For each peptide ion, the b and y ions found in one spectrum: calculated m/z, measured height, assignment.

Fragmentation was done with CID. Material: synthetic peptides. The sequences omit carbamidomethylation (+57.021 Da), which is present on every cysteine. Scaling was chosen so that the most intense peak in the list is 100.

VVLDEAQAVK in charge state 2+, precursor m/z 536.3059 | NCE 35
199.144 23 b2
246.181 3 y2
258.661 1 y5^2+
312.228 6 b3
317.218 6 y3
427.255 4 b4
437.237 20 y8^2+
445.277 7 y4
486.772 4 y9^2+
516.314 6 y5
556.298 3 b5
627.335 4 b6
645.357 8 y6
755.393 4 b7
760.384 25 y7
826.430 5 b8
873.468 100 y8
925.499 24 b9
972.536 2 y9

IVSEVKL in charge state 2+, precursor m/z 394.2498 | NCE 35
132.102 3 y1
213.160 36 b2
260.197 1 y2
300.192 2 b3
328.703 3 b6^2+
359.265 4 y3
429.234 2 b4
488.308 4 y4
528.303 4 b5
575.340 100 y5
656.398 7 b6
674.408 4 y6

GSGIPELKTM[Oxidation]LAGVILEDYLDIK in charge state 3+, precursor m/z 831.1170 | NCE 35
260.197 7 y2
315.166 7 b4
375.224 18 y3
442.248 5 b9^2+
488.308 9 y4
541.262 2 b6
561.308 25 y9^2+
572.308 2 b11^2+
607.826 7 b12^2+
610.842 2 y10^2+
636.337 7 b13^2+
639.353 2 y11^2+
651.371 11 y5
654.346 9 b7
674.872 2 y12^2+
685.871 48 b14^2+
731.414 5 y13^2+
742.413 50 b15^2+
766.398 36 y6
782.441 7 b8
798.955 73 b16^2+
804.931 18 y14^2+
863.476 14 b17^2+
883.488 5 b9
895.441 55 y7
919.503 2 y16^2+
920.990 23 b18^2+
976.045 7 y17^2+
1002.522 25 b19^2+
1008.525 39 y8
1030.524 5 b10
1040.566 5 y18^2+
1059.064 70 b20^2+
1089.092 100 y19^2+
1116.577 34 b21^2+
1121.609 32 y9
1173.119 39 b22^2+
1174.145 11 y21^2+
1214.645 5 b12
1217.661 2 y22^2+
1220.677 2 y10
1271.666 2 b13
1277.699 7 y11
1370.735 2 b14

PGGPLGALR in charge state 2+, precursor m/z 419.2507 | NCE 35
155.081 39 b2
175.119 36 y1
212.103 38 b3
265.176 1 y5^2+
288.203 18 y2
309.156 10 b4
313.703 24 y6^2+
342.214 32 y7^2+
359.240 21 y3
370.724 4 y8^2+
416.262 7 y4
479.261 12 b6
529.346 22 y5
550.298 15 b7
626.398 51 y6
663.382 11 b8
683.420 100 y7
740.441 100 y8

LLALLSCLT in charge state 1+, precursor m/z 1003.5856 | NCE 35
298.213 1 b3
393.180 2 y3
411.297 8 b4
480.212 17 y4
524.381 9 b5
593.296 25 y5
611.413 9 b6
706.380 20 y6
771.443 75 b7
777.417 11 y7
884.527 100 b8
890.502 1 y8

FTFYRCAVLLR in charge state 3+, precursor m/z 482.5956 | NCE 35
175.119 1 y1
249.123 17 b2
250.681 2 y4^2+
288.203 2 y2
358.182 1 b5^2+
396.192 2 b3
401.287 12 y3
438.197 2 b6^2+
444.266 4 y7^2+
473.716 13 b7^2+
500.355 7 y4
523.250 7 b8^2+
525.797 19 y8^2+
571.393 2 y5
579.792 2 b9^2+
599.332 100 y9^2+
649.856 17 y10^2+

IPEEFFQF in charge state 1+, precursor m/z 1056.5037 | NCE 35
340.187 3 b3
441.213 5 y3
469.229 10 b4
588.282 21 y4
616.298 27 b5
717.324 5 y5
763.366 45 b6
846.367 6 y6
891.425 100 b7
943.420 12 y7

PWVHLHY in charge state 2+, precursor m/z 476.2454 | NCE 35
182.081 80 y1
284.139 47 b2
285.145 12 y4^2+
319.140 22 y2
383.208 13 b3
385.708 100 b6^2+
427.719 9 y6^2+
432.224 11 y3
520.267 7 b4
569.283 23 y4
633.351 15 b5
668.352 65 y5
770.410 73 b6
854.431 13 y6

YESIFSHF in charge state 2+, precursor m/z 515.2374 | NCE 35
166.086 12 y1
293.113 63 b2
303.145 6 y2
380.145 9 b3
390.177 10 y3
432.698 24 b7^2+
433.706 1 y7^2+
493.229 25 b4
537.246 32 y4
640.298 1 b5
650.330 8 y5
737.362 100 y6
864.389 12 b7
866.404 2 y7

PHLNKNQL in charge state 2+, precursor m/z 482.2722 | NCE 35
235.119 89 b2
260.160 9 y2
308.674 2 y5^2+
348.203 13 b3
352.696 4 b6^2+
365.216 7 y6^2+
374.203 20 y3
416.725 87 b7^2+
433.746 100 y7^2+
462.246 20 b4
502.298 9 y4
590.341 24 b5
616.341 53 y5
704.384 11 b6
729.425 53 y6
866.484 2 y7